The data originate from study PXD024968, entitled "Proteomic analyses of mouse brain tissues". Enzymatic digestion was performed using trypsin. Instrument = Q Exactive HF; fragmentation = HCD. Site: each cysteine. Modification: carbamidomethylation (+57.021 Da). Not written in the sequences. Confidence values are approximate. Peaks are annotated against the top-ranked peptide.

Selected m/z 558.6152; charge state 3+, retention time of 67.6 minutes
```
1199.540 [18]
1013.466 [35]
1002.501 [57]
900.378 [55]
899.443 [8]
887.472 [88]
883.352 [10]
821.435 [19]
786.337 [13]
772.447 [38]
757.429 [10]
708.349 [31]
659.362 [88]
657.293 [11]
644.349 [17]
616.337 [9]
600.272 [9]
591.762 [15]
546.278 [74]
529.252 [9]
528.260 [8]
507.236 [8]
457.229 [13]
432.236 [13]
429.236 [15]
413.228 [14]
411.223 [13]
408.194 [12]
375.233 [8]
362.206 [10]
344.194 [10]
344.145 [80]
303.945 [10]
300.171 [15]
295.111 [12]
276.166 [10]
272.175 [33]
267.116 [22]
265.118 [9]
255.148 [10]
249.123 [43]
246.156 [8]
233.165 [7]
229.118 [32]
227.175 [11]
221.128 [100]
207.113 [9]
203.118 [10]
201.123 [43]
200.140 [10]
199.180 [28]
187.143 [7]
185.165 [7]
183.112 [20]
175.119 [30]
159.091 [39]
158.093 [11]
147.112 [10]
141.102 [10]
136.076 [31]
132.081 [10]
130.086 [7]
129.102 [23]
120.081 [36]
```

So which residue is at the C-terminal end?
R, that is, arginine.

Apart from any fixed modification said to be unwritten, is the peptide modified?
No, there is none to report.

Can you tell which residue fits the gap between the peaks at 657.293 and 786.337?
A difference of 129.044 is observed; it matches glutamate (E), residue mass 129.043.

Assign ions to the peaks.
y(1) (175.119), y(2) (276.166), y(3) (413.228), y(3)++ (207.113), y(5) (657.293), y(6) (786.337), y(7) (900.378), y(8) (1013.466), y(8)++ (507.236), y(9) (1199.540), y(9)++ (600.272), b(2) (249.123), b(3) (362.206), y(1)-NH3 (158.093), y(7)-NH3 (883.352), y(9)-NH3++ (591.762), b(3)-H2O (344.194), a(2) (221.128), F immonium (120.081), W immonium (159.091)

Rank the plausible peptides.
TFLIWINEEDHTR (99%)